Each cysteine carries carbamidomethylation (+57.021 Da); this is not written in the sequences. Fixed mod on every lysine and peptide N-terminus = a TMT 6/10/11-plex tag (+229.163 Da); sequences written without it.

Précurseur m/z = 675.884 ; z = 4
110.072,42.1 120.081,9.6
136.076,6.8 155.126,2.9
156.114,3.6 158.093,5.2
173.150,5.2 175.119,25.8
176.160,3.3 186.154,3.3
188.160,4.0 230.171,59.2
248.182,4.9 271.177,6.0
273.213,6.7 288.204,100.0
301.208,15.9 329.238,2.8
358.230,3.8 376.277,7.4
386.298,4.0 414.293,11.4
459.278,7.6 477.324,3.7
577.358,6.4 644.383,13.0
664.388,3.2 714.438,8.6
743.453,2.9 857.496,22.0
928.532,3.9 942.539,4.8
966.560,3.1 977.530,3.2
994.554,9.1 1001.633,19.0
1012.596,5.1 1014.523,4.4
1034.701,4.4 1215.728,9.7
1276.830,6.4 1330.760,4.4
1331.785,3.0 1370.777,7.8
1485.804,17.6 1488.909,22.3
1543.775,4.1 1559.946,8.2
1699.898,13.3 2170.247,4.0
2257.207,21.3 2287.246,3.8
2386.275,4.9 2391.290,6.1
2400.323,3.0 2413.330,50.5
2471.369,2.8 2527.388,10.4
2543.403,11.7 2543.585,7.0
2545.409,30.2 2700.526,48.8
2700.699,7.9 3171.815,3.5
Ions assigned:
120.081 immonium F
136.076 immonium Y
158.093 y1-NH3
175.119 y1
230.171 intact tag
271.177 y2-NH3
273.213 a1
288.204 y2
301.208 b1
386.298 a2
414.293 b2
577.358 b3
664.388 b4
714.438 internal DLKQ
966.560 y12-H2O++
1001.633 y6
1215.728 y8
1330.760 y9
1370.777 b8
1485.804 b9
1699.898 b11
2170.247 b13
2287.246 y15
2400.323 y16
2413.330 b15
2700.526 precursor
Rank 1: AIYSSFKDDVDLKQDLR (confidence 0.99)
Modified residues: only the fixed ones; Monoisotopic mass: 2699.5103 Da; Intensity explained: 59%; Bond coverage: 10 of 16; Protein: Kin of IRRE-like protein 1 (KIRREL1, Q96J84); Residues: 570-586; Measured neutral mass: 2699.507 Da; Residues the ladder does not order: S5-D8, V10-D11, L12-K13, Q14-D15

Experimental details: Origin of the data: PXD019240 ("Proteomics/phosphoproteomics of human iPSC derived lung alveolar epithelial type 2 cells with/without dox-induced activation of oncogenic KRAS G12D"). Taxonomy: Homo sapiens. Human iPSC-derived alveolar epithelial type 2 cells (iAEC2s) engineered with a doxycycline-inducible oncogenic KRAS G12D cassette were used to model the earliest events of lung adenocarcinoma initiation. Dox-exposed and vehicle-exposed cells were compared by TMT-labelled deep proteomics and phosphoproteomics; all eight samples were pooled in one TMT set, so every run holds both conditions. Recorded for this sample: strain: iPSC line with NKX2-1 GFP and SFTPC tdTomato reporters; material: iPSC-derived alveolar epithelial type 2 cells; genotype: doxycycline-inducible KRAS G12D in AAVS1; extract: whole proteome; tmt mix: doxycycline vs vehicle. Digestion enzyme: trypsin. Note that the instrument was Q Exactive HF-X. Multiply charged fragments may be listed at their singly charged m/z, since the data were charge-deconvoluted.